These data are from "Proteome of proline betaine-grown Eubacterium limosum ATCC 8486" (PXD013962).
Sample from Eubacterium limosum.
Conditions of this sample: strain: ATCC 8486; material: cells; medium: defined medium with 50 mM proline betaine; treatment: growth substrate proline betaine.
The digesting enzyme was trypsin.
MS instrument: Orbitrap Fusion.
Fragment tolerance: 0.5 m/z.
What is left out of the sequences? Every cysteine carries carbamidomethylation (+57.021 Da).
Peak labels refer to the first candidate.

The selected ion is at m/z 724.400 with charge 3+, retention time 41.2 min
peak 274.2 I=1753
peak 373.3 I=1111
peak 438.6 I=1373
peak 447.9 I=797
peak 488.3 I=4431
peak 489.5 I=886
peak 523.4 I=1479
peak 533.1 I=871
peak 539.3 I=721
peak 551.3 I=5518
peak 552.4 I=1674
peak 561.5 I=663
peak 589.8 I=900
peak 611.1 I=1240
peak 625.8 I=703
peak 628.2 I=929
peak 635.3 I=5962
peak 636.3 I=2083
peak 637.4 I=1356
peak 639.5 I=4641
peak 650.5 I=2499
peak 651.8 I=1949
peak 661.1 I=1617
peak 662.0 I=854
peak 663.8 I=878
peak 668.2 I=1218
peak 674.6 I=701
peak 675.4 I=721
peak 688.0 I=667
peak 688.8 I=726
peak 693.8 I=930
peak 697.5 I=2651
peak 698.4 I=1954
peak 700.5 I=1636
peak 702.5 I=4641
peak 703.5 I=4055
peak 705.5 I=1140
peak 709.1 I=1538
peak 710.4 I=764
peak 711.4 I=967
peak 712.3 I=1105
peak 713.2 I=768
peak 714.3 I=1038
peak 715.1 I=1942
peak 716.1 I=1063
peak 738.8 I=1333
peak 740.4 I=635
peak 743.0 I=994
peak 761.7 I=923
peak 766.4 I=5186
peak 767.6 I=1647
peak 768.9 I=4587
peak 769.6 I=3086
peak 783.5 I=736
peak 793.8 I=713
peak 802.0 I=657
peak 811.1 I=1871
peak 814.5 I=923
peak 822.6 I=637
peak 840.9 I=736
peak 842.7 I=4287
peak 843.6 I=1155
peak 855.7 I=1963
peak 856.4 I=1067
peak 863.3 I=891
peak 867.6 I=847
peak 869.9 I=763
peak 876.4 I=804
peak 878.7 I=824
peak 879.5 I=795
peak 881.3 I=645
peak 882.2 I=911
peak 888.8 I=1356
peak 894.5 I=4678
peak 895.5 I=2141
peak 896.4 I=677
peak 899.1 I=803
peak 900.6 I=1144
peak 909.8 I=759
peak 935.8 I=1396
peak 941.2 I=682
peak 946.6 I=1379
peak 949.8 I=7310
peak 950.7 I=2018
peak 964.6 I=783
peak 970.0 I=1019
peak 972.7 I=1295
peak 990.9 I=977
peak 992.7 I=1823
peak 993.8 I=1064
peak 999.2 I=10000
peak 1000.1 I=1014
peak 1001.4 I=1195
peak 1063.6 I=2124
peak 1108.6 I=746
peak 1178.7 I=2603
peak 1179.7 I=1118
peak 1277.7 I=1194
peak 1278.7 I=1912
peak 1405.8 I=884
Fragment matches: 274.2 y2 | 373.3 y3 | 488.3 y4 | 635.3 y5 | 766.4 y6 | 894.5 y7 | 447.9 y7^2 | 1108.6 y9 | 675.4 y12^2 | 761.7 y14^2 | 811.1 y15^2 | 867.6 y16^2 | 972.7 y18^2 | 1001.4 y19^2 | 551.3 b6 | 650.5 b7 | 822.6 b9 | 992.7 b11 | 1063.6 b12 | 1178.7 b13 | 589.8 b13^2 | 1277.7 b14 | 639.5 b14^2 | 1405.8 b15 | 768.9 b16^2 | 842.7 b17^2 | 949.8 b19^2 | 999.2 b20^2 | 876.4 y7-H2O | 802.0 y15-H2O^2 | 523.4 b12-H2O^2 or a6 | 489.5 y4 13C | 552.4 b6 13C | 636.3 y5 13C | 895.5 y7 13C | 993.8 b11 13C
Candidate peptides: {"VAGPLIVATGLADVQMFDVVR": "high"}
Formula: C98H163N25O28S; Share of listed intensity explained: 53%; Backbone bonds with an ion: 16 of 20; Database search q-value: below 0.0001; Neutral mass: 2170.178 Da